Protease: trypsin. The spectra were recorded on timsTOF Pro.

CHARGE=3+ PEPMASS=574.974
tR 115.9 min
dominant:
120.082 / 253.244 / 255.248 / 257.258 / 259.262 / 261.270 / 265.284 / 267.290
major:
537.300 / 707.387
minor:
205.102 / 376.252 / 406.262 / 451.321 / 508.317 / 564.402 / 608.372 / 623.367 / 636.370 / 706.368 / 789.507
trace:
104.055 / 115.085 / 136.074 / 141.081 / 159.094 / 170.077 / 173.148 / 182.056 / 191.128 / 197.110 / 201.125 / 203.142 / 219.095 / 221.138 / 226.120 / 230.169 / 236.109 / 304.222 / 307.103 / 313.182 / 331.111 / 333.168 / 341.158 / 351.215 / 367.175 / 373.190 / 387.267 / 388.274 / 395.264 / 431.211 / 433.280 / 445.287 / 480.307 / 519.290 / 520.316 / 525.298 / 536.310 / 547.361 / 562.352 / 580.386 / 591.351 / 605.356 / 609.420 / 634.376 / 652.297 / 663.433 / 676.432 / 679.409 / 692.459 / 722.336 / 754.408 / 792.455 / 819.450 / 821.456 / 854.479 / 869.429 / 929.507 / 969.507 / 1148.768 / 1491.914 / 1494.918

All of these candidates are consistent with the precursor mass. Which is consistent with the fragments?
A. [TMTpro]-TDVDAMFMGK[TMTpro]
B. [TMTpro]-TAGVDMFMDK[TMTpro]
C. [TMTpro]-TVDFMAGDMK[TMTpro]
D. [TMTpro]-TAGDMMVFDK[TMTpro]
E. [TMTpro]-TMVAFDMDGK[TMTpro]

Choice E ([TMTpro]-TMVAFDMDGK[TMTpro]). Ion types: b and y; matched: 2 for A, 2 for B, 4 for C, 2 for D and 9 for E.

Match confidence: 99%
Peak identities: y1 451.321, y3 623.367, y4 754.408, y5 869.429, b1 406.262, b2 537.300, b3 636.370, b5 854.479, b6 969.507, y3-H2O 605.356, b2-H2O 519.290, a3 608.372, immonium M 104.055, immonium F 120.082